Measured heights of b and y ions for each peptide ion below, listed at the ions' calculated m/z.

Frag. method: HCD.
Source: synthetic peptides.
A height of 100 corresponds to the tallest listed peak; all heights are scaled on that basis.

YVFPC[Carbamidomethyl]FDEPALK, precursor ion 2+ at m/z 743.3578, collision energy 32
147.113	21 (y1)
260.197	17 (y2)
263.139	100 (b2)
410.207	5 (b3)
410.216	5 (y7^2)
428.287	51 (y4)
490.231	9 (y8^2)
538.758	94 (y9^2)
557.329	13 (y5)
612.292	37 (y10^2)
672.356	14 (y6)
819.425	25 (y7)
979.455	29 (y8)
1076.508	86 (y9)
1223.577	23 (y10)

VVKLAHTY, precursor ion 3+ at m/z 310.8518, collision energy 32
182.081	85 (y1)
199.144	7 (b2)
283.129	59 (y2)
366.706	22 (y6^2)
420.188	100 (y3)
491.225	37 (y4)
604.309	60 (y5)
732.404	35 (y6)

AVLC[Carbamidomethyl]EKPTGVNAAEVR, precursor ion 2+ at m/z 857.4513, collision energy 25
171.113	3 (b2)
175.119	5 (y1)
274.187	11 (y2)
284.197	7 (b3)
403.230	2 (y3)
444.228	6 (b4)
474.267	2 (y4)
507.272	1 (y10^2)
571.320	10 (y11^2)
573.270	16 (b5)
635.841	3 (y12^2)
659.347	5 (y6)
701.365	10 (b6)
715.856	25 (y13^2)
720.861	2 (b14^2)
758.416	2 (y7)
772.398	33 (y14^2)
815.437	6 (y8)
821.933	3 (y15^2)
916.485	2 (y9)
1013.537	100 (y10)
1055.555	3 (b10)
1141.632	13 (y11)
1240.635	1 (b12)
1270.675	9 (y12)
1430.706	7 (y13)
1440.715	6 (b14)
1543.790	1 (y14)

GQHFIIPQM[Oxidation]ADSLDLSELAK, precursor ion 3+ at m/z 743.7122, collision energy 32
147.113	12 (y1)
186.087	2 (b2)
218.150	14 (y2)
323.146	27 (b3)
331.234	14 (y3)
397.221	6 (b7^2)
460.277	8 (y4)
461.251	16 (b8^2)
470.215	47 (b4)
534.768	14 (b9^2)
547.309	21 (y5)
570.287	4 (b10^2)
583.299	77 (b5)
654.821	3 (y12^2)
660.393	20 (y6)
671.316	2 (b12^2)
696.383	100 (b6)
718.851	3 (y13^2)
767.377	32 (y14^2)
775.420	37 (y7)
793.436	4 (b7)
823.919	2 (y15^2)
888.504	14 (y8)
921.494	11 (b8)
975.536	26 (y9)
1090.563	32 (y10)
1161.600	27 (y11)
1254.594	1 (b11)
1308.635	10 (y12)

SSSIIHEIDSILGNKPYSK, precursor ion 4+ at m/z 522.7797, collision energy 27
147.113	31 (y1)
234.145	13 (y2)
397.208	25 (y3)
397.214	25 (y7^2)
453.756	57 (y8^2)
494.261	39 (y4)
510.298	11 (y9^2)
534.282	54 (y14^3)
535.262	17 (b10^2)
553.814	22 (y10^2)
571.977	27 (y15^3)
611.327	25 (y11^2)
622.356	14 (y5)
625.330	8 (b6)
648.002	24 (b18^3)
667.869	22 (y12^2)
732.391	39 (y13^2)
736.399	20 (y6)
793.420	100 (y7)
800.920	76 (y14^2)
906.504	47 (y8)
982.484	9 (b9)
1069.516	27 (b10)

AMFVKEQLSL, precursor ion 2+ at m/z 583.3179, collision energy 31
132.102	47 (y1)
203.085	79 (b2)
219.134	100 (y2)
350.153	54 (b3)
449.222	14 (b4)
589.319	4 (y5)
706.359	16 (b6)
717.414	69 (y6)
816.483	47 (y7)
834.418	55 (b7)
947.502	29 (b8)
963.551	80 (y8)

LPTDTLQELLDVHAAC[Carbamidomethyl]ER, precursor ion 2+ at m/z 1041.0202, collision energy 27
175.119	18 (y1)
427.219	10 (b4)
464.192	12 (y3)
528.266	18 (b5)
535.229	42 (y4)
606.266	47 (y5)
641.350	13 (b6)
743.325	81 (y6)
769.409	46 (b7)
827.914	46 (y14^2)
842.394	99 (y7)
898.452	40 (b8)
935.952	15 (y16^2)
957.421	100 (y8)
984.478	95 (y17^2)
1011.536	53 (b9)
1070.505	71 (y9)
1124.620	33 (b10)
1183.589	65 (y10)
1239.647	49 (b11)
1312.631	50 (y11)
1338.715	17 (b12)
1440.690	51 (y12)
1475.774	35 (b13)
1546.811	12 (b14)
1553.774	16 (y13)

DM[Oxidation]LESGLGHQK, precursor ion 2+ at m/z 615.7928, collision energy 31
147.113	66 (y1)
263.070	99 (b2)
275.171	13 (y2)
376.154	25 (b3)
469.252	27 (y4)
484.762	14 (y9^2)
639.357	54 (y6)
726.389	100 (y7)
855.432	62 (y8)
968.516	76 (y9)

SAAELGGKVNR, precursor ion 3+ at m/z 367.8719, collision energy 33
159.076	30 (b2)
175.119	100 (y1)
230.114	23 (b3)
289.162	18 (y2)
315.688	27 (y6^2)
372.230	41 (y7^2)
388.230	27 (y3)
472.270	15 (y9^2)
573.347	19 (y5)
630.368	82 (y6)
743.452	46 (y7)

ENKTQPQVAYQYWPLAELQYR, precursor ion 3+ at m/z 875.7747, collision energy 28
175.119	3 (y1)
244.093	1 (b2)
338.182	2 (y2)
372.188	1 (b3)
413.706	1 (b7^2)
463.241	2 (b8^2)
466.241	3 (y3)
473.235	1 (b4)
495.274	17 (y8^2)
498.759	2 (b9^2)
579.325	8 (y4)
588.314	6 (y9^2)
601.294	8 (b5)
644.320	2 (b11^2)
698.347	1 (b6)
708.367	8 (y5)
725.852	3 (b12^2)
779.405	16 (y6)
815.407	1 (y12^2)
818.891	2 (b13^2)
826.405	2 (b7)
892.489	9 (y7)
925.474	3 (b8)
989.541	100 (y8)
996.511	4 (b9)
1013.015	1 (y16^2)
1159.574	3 (b10)
1175.621	16 (y9)
1287.633	3 (b11)
1338.684	10 (y10)
1450.696	4 (b12)
1466.743	3 (y11)
1629.806	2 (y12)
1636.775	2 (b13)
1700.843	1 (y13)